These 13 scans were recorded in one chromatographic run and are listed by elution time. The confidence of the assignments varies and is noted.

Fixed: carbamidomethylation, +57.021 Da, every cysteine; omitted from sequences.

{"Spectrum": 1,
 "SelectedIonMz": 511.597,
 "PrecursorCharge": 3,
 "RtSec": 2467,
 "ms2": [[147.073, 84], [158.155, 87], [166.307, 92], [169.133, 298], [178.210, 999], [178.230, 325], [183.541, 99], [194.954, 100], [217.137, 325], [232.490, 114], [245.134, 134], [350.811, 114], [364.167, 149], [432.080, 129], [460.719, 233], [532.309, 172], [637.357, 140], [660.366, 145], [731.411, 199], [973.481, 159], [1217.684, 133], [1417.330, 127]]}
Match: LMEADK(gg)AQTGQVK (prob. 0.90)
Precursor neutral mass: 1531.769 Da
Order not shown by the fragments: L1-M2, E3-K6, T9-K13
Assignments: 217.14 -> a2 | 245.13 -> b2 | 532.31 -> y5 | 660.37 -> y6 | 731.41 -> y7

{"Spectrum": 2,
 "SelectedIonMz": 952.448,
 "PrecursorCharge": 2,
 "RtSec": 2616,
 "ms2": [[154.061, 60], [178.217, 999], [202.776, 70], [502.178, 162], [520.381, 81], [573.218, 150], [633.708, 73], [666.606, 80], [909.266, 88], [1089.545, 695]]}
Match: (ac)-SDQEAK(gg)PSTEDLGDKK (prob. 0.60)
Precursor neutral mass: 1902.881 Da
Assignments: 502.18 -> b4 | 573.22 -> b5 | 1089.55 -> y10

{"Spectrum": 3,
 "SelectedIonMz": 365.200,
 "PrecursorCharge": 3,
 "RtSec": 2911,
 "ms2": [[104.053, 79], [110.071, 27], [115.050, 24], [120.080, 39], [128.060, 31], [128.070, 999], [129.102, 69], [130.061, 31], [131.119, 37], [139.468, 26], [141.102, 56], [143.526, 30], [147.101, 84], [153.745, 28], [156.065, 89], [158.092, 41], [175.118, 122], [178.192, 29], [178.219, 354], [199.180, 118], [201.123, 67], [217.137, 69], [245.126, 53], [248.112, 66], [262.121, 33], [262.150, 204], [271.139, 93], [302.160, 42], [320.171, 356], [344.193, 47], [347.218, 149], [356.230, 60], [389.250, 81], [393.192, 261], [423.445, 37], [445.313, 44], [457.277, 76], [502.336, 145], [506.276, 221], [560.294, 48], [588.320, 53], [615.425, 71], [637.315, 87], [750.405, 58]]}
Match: TK(gg)LMLMSR (prob. 0.99)
Precursor neutral mass: 1092.578 Da
Order not shown by the fragments: T1-K2
Assignments: 104.05 -> immonium M | 158.09 -> y1-NH3 | 175.12 -> y1 | 245.13 -> y2-NH3 | 262.15 -> y2 | 344.19 -> b2 | 393.19 -> y3 | 457.28 -> b3 | 506.28 -> y4 | 588.32 -> b4 | 637.32 -> y5 | 750.41 -> y6

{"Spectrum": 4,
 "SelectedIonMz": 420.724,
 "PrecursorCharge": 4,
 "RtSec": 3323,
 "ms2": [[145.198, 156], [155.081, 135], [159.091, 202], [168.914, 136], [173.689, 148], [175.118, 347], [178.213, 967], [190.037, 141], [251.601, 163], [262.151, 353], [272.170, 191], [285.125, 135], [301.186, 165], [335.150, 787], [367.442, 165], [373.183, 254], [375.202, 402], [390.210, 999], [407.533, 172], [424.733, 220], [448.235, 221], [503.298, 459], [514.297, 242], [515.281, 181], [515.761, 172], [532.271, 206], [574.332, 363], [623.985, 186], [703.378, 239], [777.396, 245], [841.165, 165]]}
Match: KSGK(gg)DFVTEALQSR (prob. 0.60) / K(gg)SGKDFVTEALQSR (prob. 0.40)
The fragments leave the site open.
Precursor neutral mass: 1678.867 Da
Assignments, taking the likeliest candidate: 175.12 -> y1 | 262.15 -> y2 | 373.18 -> y3-NH3 | 390.21 -> y3 | 503.30 -> y4 | 574.33 -> y5 | 703.38 -> y6 | 777.40 -> b6

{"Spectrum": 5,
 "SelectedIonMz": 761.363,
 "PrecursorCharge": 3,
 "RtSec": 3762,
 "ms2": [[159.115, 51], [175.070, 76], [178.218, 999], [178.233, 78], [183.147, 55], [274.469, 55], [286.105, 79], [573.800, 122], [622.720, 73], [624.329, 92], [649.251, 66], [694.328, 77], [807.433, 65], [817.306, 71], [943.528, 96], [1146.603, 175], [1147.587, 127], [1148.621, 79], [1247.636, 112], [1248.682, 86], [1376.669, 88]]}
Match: SSESELCIETPK(gg)LTTSEEK (prob. 0.90)
Precursor neutral mass: 2281.067 Da
Order not shown by the fragments: E3-I8, P11-L13, T14-K19
Assignments: 175.07 -> b2 | 286.11 -> b3-H2O | 573.80 -> y9^2 | 624.33 -> y10^2 | 694.33 -> y6 | 1146.60 -> y9 | 1247.64 -> y10 | 1376.67 -> y11

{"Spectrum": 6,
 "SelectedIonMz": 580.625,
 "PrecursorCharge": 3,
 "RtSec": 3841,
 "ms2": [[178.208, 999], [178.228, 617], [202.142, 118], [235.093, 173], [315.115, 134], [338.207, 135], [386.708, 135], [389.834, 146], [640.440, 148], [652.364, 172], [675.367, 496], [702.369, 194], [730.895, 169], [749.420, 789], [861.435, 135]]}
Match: MMQPFNK(gg)PSGTFIK (prob. 0.60)
Precursor neutral mass: 1738.853 Da
Assignments: 235.09 -> a2 | 652.36 -> y6 | 675.37 -> y11^2 | 730.90 -> y12-NH3^2 | 749.42 -> y7

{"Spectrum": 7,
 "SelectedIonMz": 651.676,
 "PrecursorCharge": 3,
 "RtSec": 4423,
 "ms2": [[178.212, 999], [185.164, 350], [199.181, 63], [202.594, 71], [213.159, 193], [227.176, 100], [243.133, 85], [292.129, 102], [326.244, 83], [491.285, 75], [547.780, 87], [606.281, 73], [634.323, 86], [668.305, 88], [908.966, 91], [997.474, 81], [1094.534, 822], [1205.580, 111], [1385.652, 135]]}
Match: IVILEYQPSK(gg)NMFEK (prob. 0.90)
Precursor neutral mass: 1952.006 Da
Order not shown by the fragments: I1-V2, L4-E5, Y6-Q7, S9-K10, N11-K15
Assignments: 185.16 -> a2 | 199.18 -> IL-CO internal | 213.16 -> b2 | 227.18 -> IL internal | 243.13 -> LE internal | 292.13 -> YQ internal | 326.24 -> b3 | 668.31 -> y5 | 997.47 -> y7 | 1094.53 -> y8 | 1385.65 -> y10

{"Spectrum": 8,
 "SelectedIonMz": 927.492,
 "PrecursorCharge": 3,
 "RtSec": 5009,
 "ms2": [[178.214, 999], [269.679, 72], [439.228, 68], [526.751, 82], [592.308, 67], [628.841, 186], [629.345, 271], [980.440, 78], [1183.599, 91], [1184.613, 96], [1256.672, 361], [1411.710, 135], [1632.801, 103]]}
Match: TSHLSDTGISALVEIPK(gg)NCVVAAVGK (prob. 0.60)
Precursor neutral mass: 2779.454 Da
Assignments: 439.23 -> b4 | 526.75 -> b11-H2O^2 | 592.31 -> b12^2 | 628.84 -> y11^2 | 629.35 -> y11^2 13C | 1183.60 -> b12 | 1256.67 -> y11 | 1411.71 -> b14

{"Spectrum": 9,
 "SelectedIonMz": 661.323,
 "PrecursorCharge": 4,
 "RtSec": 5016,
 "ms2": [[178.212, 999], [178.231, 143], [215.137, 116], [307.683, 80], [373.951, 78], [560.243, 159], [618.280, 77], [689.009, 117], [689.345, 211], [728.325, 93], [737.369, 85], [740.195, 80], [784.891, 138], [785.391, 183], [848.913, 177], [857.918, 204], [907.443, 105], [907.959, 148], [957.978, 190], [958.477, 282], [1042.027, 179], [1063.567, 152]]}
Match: IEAMDPATVEQQEHWFEK(gg)ALR (prob. 0.90)
Precursor neutral mass: 2641.263 Da
Order not shown by the fragments: I1-D5, P6-A7, E10-H14, W15-R21
Assignments: 215.14 -> a2 | 560.24 -> b5 | 728.33 -> b7 | 784.89 -> y11-NH3^2 | 785.39 -> y11-NH3^2 13C | 848.91 -> y12-H2O^2 | 857.92 -> y12^2 | 907.44 -> y13^2 | 957.98 -> y14^2 | 958.48 -> y14^2 13C | 1042.03 -> y16^2 | 1063.57 -> y7

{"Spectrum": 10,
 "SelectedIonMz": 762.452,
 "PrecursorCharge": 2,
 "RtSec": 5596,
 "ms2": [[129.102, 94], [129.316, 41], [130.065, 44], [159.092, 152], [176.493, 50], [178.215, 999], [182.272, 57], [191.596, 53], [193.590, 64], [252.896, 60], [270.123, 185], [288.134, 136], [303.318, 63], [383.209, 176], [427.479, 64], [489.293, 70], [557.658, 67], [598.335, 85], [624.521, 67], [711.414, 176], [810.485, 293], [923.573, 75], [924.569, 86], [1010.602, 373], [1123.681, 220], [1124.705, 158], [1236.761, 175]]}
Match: WTLLSLVLSQHVK (prob. 0.99)
Precursor neutral mass: 1522.889 Da
Order not shown by the fragments: W1-T2, S9-K13
Assignments: 129.10 -> y1-H2O | 159.09 -> immonium W | 270.12 -> b2-H2O | 288.13 -> b2 | 383.21 -> b3-H2O | 598.34 -> y5 | 711.41 -> y6 | 810.49 -> y7 | 923.57 -> y8 | 924.57 -> y8 13C | 1010.60 -> y9 | 1123.68 -> y10 | 1236.76 -> y11

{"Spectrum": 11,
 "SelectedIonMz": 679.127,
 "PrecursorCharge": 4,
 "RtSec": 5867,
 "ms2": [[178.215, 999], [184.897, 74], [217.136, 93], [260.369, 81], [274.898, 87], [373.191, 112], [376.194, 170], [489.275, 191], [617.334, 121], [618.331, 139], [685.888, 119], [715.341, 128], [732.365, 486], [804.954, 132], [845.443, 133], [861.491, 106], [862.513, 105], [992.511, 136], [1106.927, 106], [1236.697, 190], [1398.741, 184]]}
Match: MIQLGK(gg)TVHYLPILFIDQLSNR (prob. 0.90)
Precursor neutral mass: 2712.479 Da
Order not shown by the fragments: M1-Q3, L4-L11, P12-I13, S20-R22
Assignments: 217.14 -> a2 | 373.19 -> b3 | 376.19 -> y3 | 489.28 -> y4 | 617.33 -> y5 | 715.34 -> y6-NH3 | 732.37 -> y6 | 804.95 -> b13^2 | 845.44 -> y7 | 861.49 -> b14^2 | 992.51 -> y8 | 1398.74 -> b11

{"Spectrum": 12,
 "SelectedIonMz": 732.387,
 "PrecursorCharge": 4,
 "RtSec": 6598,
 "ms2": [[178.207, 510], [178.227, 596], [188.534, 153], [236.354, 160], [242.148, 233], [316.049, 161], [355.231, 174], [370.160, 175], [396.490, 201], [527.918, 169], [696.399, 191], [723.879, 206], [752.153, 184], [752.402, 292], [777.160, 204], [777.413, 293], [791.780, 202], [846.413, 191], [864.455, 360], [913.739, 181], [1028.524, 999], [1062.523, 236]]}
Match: IQLINNMLDKVNEM(ox)IIGGGMAFTFLK (prob. 0.40) / IQLINNM(ox)LDKVNEMIIGGGMAFTFLK (prob. 0.20)
The fragments leave the site open.
Precursor neutral mass: 2925.519 Da
Assignments, taking the likeliest candidate: 242.15 -> b2 | 355.23 -> b3 | 696.40 -> b6 | 1028.52 -> y10

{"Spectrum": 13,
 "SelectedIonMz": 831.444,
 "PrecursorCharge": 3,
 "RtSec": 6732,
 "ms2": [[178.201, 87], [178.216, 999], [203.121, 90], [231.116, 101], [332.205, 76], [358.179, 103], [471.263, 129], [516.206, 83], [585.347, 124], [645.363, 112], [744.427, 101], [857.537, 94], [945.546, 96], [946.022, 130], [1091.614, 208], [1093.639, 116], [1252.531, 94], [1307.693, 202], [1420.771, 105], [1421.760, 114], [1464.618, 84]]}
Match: VMEELPLM(ox)LLSEFSLVDK(gg)LR (prob. 0.90)
Precursor neutral mass: 2491.310 Da
Order not shown by the fragments: V1-M2, E3-L5, P6-L9, S11-E12, F13-S14, D17-R20
Assignments: 203.12 -> a2 | 231.12 -> b2 | 358.18 -> PLM(ox) internal | 471.26 -> LPLM(ox) internal | 645.36 -> y4 | 744.43 -> y5 | 857.54 -> y6 | 946.02 -> y15^2 | 1091.61 -> y8 | 1307.69 -> y10 | 1420.77 -> y11

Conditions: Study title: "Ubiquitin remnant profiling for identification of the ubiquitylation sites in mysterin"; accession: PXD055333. Derived from Homo sapiens. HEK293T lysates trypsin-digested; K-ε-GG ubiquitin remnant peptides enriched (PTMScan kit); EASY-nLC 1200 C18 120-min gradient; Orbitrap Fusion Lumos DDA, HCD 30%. Sample details: strain: HEK293T; material: cells; genotype: mysterin RING finger and RZ finger mutant (H4014N/H4509A) overexpression; extract: K-ε-GG ubiquitin remnant peptide enrichment. Proteins were subjected to digestion with trypsin. Instrument = Orbitrap Fusion Lumos; fragmentation = HCD.